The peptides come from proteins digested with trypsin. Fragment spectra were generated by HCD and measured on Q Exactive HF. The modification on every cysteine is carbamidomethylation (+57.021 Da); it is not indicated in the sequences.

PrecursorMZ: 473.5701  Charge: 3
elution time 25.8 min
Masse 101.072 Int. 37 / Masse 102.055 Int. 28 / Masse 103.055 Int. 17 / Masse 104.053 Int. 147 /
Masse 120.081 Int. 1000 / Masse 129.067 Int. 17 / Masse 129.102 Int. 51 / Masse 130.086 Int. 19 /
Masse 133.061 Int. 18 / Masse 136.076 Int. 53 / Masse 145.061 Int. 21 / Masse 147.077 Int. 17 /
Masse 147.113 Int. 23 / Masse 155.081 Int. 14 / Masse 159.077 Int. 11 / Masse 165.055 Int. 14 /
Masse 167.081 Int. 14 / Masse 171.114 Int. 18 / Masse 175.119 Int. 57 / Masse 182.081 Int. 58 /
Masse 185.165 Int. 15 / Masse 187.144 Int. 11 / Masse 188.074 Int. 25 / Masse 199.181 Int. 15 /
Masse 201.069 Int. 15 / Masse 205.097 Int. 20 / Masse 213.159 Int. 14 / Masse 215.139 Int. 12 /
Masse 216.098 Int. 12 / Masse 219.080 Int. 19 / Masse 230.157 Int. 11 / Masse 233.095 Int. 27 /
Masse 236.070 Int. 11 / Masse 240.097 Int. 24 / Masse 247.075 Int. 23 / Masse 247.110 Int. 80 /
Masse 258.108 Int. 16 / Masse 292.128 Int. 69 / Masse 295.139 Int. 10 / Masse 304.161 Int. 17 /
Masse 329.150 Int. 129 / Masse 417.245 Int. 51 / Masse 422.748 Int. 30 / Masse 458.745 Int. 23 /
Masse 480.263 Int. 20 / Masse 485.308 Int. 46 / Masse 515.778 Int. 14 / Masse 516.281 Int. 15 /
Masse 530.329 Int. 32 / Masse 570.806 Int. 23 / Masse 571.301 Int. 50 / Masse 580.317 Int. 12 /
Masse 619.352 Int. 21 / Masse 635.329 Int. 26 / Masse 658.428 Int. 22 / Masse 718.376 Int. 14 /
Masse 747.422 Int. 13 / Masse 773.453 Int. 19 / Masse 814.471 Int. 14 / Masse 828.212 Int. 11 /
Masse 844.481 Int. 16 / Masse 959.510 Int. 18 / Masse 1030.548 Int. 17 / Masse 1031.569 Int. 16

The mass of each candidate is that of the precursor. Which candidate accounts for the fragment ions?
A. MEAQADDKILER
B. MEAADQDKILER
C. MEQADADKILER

MEQADADKILER, labeled C.

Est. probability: 99%
Assignments:
101.072  immonium Q
102.055  immonium E
104.053  immonium M
175.119  y1
233.095  a2
258.108  internal ADA
304.161  y2
417.245  y3
422.748  y7^2+
480.263  y8^2+
515.778  y9^2+
516.281  y9^2+ isotope
530.329  y4
570.806  y10-H2O^2+
571.301  y10-NH3^2+
635.329  y11-H2O^2+
658.428  y5
773.453  y6
844.481  y7
959.510  y8
1030.548  y9